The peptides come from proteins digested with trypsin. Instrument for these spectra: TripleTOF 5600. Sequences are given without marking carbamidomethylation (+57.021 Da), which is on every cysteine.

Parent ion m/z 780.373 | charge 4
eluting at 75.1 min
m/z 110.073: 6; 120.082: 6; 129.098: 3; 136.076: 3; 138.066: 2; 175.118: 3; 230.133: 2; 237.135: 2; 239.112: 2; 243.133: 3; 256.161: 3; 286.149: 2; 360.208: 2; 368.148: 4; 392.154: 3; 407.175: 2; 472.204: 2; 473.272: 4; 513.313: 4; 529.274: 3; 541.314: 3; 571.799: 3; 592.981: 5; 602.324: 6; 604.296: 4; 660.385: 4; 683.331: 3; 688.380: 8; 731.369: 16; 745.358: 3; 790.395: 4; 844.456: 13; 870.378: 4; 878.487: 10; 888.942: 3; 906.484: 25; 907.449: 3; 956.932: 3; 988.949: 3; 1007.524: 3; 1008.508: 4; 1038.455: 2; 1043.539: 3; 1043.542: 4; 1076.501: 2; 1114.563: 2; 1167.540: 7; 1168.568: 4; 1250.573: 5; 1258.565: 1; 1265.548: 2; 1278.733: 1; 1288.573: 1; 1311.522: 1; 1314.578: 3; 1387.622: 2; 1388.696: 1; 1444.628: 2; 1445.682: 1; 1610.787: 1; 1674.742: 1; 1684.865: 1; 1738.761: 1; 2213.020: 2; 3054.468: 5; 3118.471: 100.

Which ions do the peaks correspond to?
110.07 imm. H, 120.08 imm. F, 136.08 imm. Y, 175.12 y1, 286.15 b2, 513.31 a5, 541.31 b5, 571.80 b10^2, 602.32 y6, 660.39 a6, 688.38 b6, 731.37 y7, 844.46 y8, 878.49 a8, 906.48 b8, 956.93 y17-64^2, 988.95 y17^2, 1007.52 y9, 1038.46 y18^2, 1043.54 b9, 1167.54 y10, 1250.57 b21-17^2, 1314.58 y11, 1610.79 b14, 1738.76 y15, 2213.02 y19, 3118.47 precursor

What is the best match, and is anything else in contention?
REIAAFFAHVTHETGHM[Oxidation]CYIEEIGGAR [0.99]

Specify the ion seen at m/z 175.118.
mz=175.118; ion=y1; description=the last residue (R), charge 1+

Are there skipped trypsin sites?
The enzyme failed to cut after R1, giving a count of 1.